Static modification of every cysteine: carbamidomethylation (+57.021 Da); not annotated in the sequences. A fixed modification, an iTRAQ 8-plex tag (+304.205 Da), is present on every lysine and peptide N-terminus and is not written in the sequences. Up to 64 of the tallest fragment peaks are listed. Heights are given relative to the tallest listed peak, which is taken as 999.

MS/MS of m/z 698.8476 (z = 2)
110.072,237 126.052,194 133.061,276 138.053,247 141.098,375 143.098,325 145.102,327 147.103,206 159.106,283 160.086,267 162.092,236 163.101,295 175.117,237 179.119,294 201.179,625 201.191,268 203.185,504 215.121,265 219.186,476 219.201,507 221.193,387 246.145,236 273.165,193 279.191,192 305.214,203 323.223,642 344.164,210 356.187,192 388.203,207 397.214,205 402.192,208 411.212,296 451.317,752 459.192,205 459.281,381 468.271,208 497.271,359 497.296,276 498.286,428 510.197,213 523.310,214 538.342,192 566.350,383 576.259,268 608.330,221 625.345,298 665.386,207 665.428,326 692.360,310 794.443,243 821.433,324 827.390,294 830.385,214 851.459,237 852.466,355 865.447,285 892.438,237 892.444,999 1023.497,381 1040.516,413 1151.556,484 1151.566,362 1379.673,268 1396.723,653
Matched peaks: b5 (892.44); b7 (1151.56); b6 (1023.50); b3 (692.36); b4++ (411.21); y1 (133.06); imm H (110.07); y2 (246.15); b1 (468.27); whole tag (305.21)
Putative peptide: YHSEAMQLN
Certainty: confident, 99%
Other possibilities: nothing close
Monoisotopic mass: 1395.6760 Da; Error: +3.4 ppm; Bonds covered: 7 of 8; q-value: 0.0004; Neutral mass: 1395.681 Da; Residues whose order the peaks leave open: H2-S3

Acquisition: organism=Arachis hypogaea. Proteolysis: trypsin. Data acquired on TripleTOF 5600.